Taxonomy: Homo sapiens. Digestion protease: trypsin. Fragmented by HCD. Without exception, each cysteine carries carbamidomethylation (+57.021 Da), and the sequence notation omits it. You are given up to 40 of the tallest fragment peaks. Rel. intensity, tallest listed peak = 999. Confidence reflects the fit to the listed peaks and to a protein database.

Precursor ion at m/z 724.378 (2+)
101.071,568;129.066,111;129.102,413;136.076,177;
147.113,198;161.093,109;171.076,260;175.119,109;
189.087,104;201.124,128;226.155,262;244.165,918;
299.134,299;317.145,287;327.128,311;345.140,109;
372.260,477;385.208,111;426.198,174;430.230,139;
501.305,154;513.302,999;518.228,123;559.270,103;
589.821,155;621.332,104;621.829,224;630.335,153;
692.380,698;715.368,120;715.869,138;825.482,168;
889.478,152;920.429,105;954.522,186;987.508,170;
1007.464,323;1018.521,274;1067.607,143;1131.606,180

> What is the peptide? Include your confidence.
- STQLEM[+15.9949]QLEKPK - 0.99

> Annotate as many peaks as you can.
244.165 is y2, 692.380 is parent-CH4SO++, 101.071 is Q immonium, 372.260 is y3, 129.102 is y1-H2O, 299.134 is b3-H2O, 317.145 is b3, 1018.521 is y8, 226.155 is y2-H2O, 171.076 is b2-H2O, 621.829 is y10-NH3++, 147.113 is y1, 954.522 is y8-CH4SO, 1131.606 is y9, 825.482 is y7-CH4SO, 501.305 is y4, 630.335 is y10++, 889.478 is y7, 1067.607 is y9-CH4SO, 430.230 is b4, 715.869 is parent-NH3++, 518.228 is internal QLEM[+15.9949], 715.368 is parent-H2O++, 161.093 is a2, 621.332 is y10-H2O++, 189.087 is b2, 559.270 is b5

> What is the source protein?
CDK-activating kinase assembly factor MAT1 (MNAT1, P51948), residues 205 to 216.

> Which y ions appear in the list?
y1, y2, y3, y4, y7, y8, y9 and y10.

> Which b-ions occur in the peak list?
b2, b3, b4 and b5.